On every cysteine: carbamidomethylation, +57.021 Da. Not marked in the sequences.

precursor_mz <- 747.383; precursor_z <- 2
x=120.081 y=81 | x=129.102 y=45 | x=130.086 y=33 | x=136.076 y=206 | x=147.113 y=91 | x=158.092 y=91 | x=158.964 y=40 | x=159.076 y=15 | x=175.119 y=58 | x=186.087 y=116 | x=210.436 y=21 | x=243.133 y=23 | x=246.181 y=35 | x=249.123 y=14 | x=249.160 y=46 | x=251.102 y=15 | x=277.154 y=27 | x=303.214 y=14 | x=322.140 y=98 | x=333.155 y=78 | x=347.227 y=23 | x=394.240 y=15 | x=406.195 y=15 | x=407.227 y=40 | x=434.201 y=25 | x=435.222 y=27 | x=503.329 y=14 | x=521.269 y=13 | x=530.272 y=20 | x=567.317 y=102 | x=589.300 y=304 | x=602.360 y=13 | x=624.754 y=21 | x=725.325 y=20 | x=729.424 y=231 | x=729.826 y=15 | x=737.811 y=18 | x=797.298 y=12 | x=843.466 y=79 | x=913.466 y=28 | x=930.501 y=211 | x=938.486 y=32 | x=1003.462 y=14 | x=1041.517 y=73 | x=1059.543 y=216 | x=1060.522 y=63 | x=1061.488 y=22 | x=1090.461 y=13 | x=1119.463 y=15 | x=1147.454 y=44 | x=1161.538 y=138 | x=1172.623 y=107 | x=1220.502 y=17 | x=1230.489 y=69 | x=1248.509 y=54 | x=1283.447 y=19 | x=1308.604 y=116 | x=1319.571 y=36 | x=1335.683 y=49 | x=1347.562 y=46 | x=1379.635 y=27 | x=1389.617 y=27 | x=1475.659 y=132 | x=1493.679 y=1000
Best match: ASYIESNPETVKR
Estimated confidence: 99%
Modifications: none
Molecular formula: C64H104N18O23
Protein match: ABC uptake transporter, substrate-binding protein (NVIE_028050, A0A060HUG7)
Location: 239-251
Organism: Nitrososphaera viennensis
Identified fragments: y6 729.424 | y9 1059.543 | y8 930.501 | imm. Y 136.076 | y10 1172.623 | b3 322.140 | y1-NH3 158.092 | y7 843.466 | y1 175.119 | y11 1335.683 | a4 407.227 | y8-NH3 913.466 | b4 435.222 | y9^2 530.272 | b2 159.076 | int. YIE 406.195 | y2 303.214 | y4 503.329 | y9-H2O^2 521.269

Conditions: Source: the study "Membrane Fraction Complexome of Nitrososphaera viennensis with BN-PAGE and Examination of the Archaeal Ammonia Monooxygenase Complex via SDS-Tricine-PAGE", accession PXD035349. The sample analysed here came from Nitrososphaera viennensis EN76. Sample details: strain: EN76; material: membrane fraction; medium: freshwater medium with ammonium chloride and pyruvate; setting: continuous bioreactor culture; extract: n-dodecyl-beta-D-maltoside solubilised membrane proteins, gel bands. Peptides were generated by digestion with trypsin. Acquired on Q Exactive HF. These are deconvoluted peaks, so an ion of higher charge, the precursor included, can appear at its 1+ m/z.